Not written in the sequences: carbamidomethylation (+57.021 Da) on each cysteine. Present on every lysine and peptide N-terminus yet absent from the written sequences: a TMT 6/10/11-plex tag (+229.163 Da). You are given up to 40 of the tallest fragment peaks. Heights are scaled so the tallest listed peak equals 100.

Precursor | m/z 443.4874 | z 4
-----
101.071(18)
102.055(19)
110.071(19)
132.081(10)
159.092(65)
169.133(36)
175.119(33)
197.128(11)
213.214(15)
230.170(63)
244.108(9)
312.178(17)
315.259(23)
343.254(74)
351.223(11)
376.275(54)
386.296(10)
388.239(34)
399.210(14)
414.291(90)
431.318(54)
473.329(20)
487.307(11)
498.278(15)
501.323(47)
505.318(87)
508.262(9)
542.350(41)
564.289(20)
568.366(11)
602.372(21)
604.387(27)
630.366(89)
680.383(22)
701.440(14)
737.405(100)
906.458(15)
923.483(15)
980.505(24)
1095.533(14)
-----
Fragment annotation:
* 175.119 = y1 +R
* 312.178 = y2 +H
* 399.210 = y3 +S
* 498.278 = y4 +V
* 343.254 = b1 +L
* 414.291 = b2 +A
* 542.350 = b3 +Q
* 680.383 = y6-CH4SO
* 737.405 = y7-CH4SO
* 923.483 = y8-CH4SO
* 980.505 = y9-CH4SO
* 315.259 = a1
* 386.296 = a2
* 101.071 = immonium Q
* 110.071 = immonium H
* 159.092 = immonium W
* 230.170 = whole tag
Best hit: LAQANGWGVM(+15.99)VSHR
Posterior probability: 0.70
Also possible: LAQSNGWGVMVSHR 0.30
More than one sequence is compatible with the scan.

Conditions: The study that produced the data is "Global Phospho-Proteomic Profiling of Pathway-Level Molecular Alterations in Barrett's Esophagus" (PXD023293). The sample originates from Homo sapiens. The protease used was trypsin. MS instrument: Q Exactive HF-X. The software merged each recognised isotope cluster into one peak at charge 1.